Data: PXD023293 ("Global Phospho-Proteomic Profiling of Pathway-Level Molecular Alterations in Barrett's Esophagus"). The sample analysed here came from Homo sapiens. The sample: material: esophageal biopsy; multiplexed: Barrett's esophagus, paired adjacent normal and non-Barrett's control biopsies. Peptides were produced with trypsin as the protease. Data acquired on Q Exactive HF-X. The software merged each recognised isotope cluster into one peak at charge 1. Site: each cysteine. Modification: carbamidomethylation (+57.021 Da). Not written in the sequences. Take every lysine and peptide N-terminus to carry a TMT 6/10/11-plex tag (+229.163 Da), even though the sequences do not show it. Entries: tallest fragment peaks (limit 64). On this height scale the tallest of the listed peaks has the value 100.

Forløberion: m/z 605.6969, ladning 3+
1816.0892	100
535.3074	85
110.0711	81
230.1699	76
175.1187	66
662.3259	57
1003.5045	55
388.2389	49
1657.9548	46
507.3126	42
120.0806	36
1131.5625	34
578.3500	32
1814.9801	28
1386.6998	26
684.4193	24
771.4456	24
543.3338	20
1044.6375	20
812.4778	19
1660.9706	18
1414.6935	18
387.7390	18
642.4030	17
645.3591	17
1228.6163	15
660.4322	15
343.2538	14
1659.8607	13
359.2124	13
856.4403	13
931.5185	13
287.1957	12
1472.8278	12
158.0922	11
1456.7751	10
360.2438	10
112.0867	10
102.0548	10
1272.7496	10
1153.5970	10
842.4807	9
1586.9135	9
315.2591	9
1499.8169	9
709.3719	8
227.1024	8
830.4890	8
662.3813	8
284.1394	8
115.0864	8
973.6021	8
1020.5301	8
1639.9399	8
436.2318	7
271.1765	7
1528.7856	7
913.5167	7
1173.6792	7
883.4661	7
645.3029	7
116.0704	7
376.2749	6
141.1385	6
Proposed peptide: LAEVEAALEKQR
Confidence in the match: 0.99
PTMs: only the fixed ones
Calculated mass: 1814.0667 Da
Precursor error: +1.2 ppm
Matched intensity: 26%
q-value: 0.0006
Protein match: Plectin (PLEC, Q15149)
Residues: 1499-1510
Species: Homo sapiens
Stretches of unproven order: A2-E3, L8-E9, K10-Q11
Annotated peaks:
230.1699: tag ion
175.1187: y1
771.4456: b5
543.3338: b3
1044.6375: y7
812.4778: b11-NH3^2
642.4030: b4
660.4322: y3
343.2538: b1
1472.8278: y11
158.0922: y1-NH3
112.0867: R-NH3 immonium
102.0548: E immonium
1272.7496: y9
842.4807: b6
315.2591: a1
973.6021: y6
913.5167: b7
1173.6792: y8